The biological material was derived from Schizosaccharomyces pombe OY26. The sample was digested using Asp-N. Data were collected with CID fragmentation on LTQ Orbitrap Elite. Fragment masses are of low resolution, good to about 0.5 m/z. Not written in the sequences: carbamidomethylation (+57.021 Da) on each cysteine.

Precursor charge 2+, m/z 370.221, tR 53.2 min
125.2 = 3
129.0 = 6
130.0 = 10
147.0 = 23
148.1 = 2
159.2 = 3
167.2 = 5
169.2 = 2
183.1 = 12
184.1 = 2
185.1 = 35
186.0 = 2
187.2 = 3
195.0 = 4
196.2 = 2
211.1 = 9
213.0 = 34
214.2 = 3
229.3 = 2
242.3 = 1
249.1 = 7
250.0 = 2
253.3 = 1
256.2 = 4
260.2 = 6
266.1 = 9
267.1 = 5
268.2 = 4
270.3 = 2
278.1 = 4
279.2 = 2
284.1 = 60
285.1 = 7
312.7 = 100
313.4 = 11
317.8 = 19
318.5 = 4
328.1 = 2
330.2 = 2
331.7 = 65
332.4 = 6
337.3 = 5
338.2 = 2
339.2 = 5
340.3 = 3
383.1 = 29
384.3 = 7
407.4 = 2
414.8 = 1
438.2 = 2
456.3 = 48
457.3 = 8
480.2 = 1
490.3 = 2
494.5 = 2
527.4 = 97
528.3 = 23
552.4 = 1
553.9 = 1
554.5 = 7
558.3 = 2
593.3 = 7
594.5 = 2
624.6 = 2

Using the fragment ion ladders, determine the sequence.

Precursor (2+) at m/z 370.221: neutral mass 738.427 Da.

y ladder, read from the C-terminal end, beginning with water plus a proton (19.018):
y1 147.0: +128.0 = K/Q
y2 260.2: +113.2 = L/I
y4 456.3: +196.1 = a gap (could be P + V, in either order)
y5 527.4: +71.1 = A
The whole peptide (MH+) lies 212.0 above the last y ion, matching a gap (could be D + P, or L/I + V, in either order)

In the b series, reading runs from the N-terminus and begins at a proton (1.007):
b2 213.0: +212.0 = a gap (could be D + P, or L/I + V, in either order)
b3 284.1: +71.1 = A
b4 383.1: +99.0 = V
b6 593.3: +210.2 = a gap (could be L/I + P, in either order)
Spacing between the final b ion and MH+ minus water: 128.1 = K/Q

Between the cleavages of b 383.1 and y 260.2, by the precursor mass: 97.1 = P

The steps fix (212.0 Da)AVPL(K/Q), where a mass stands for residues that they leave open. Leu and Ile weigh the same, so both are written L.

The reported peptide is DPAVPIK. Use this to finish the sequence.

Gap 212.0 -> DP (212.080)
Peptide mass: 738.428 Da (calculated).

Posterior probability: 99%
Ion assignments: y1+ +K at 147.0 | y2+ +I at 260.2 | y4+ +VP at 456.3 | y5+ +A at 527.4 | y6++ +P at 312.7 | b2+ +DP at 213.0 | b3+ +A at 284.1 | b4+ +V at 383.1 | b6+ +PI at 593.3 | y1-NH3+ at 130.0 | y3-H2O+ at 339.2 | b2-H2O+ at 195.0 | b3-H2O+ at 266.1 | a2+ at 185.1 | a3+ at 256.2 | b4+ iso1 at 384.3 | y4+ iso1 at 457.3 | y5+ iso1 at 528.3